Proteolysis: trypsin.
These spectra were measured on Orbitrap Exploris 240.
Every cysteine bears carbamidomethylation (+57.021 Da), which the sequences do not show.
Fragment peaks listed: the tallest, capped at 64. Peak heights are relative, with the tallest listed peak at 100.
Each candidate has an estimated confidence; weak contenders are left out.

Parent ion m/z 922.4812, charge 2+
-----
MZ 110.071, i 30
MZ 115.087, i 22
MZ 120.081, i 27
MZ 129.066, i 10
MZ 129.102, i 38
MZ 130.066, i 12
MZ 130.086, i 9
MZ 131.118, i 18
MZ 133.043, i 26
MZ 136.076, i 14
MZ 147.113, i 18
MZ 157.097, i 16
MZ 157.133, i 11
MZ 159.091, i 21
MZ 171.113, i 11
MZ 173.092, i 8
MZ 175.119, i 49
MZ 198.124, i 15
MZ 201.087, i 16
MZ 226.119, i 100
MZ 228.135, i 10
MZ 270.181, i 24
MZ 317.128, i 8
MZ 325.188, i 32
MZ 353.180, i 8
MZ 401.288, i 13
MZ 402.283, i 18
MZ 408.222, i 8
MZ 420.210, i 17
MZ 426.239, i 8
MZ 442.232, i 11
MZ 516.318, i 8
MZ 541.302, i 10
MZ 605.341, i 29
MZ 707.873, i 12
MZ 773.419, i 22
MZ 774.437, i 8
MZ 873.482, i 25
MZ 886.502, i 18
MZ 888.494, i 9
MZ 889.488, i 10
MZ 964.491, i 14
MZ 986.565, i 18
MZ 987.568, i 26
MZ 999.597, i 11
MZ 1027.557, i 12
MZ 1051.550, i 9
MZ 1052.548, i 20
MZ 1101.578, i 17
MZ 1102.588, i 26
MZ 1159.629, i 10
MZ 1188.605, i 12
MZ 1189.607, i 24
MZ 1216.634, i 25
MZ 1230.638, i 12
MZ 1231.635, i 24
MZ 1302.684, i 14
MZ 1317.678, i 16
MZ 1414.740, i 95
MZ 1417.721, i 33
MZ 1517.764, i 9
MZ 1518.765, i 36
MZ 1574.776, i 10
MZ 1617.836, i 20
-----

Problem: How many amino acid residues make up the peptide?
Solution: It contains 16 residues.

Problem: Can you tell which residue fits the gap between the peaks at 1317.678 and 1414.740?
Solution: Between the peaks lies a gap of 97.062, matching proline (P), for which the residue mass is 97.053.

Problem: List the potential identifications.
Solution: GVLCPTGCLLQEDLLR
Assignment confidence: highly likely, 90%

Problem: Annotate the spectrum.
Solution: y12 1414.740 | y1 175.119 | a2 129.102 | imm. C(cam) 133.043 | y10 1216.634 | b3 270.181 | y6 773.419 | y7 886.502 | y11 1317.678 | b2 157.097 | y3 401.288 | y12 2+ 707.873 | y8 999.597 | y13 1574.776 | y9 1159.629 | y4 516.318
Probably mixed in: EAIGAVIHYLQQVGSEK [z=2] - y1 147.113 | b2 201.087 | y4 420.210 | b5 442.232 | b6 541.302 | y9 1051.550 | y10 1188.605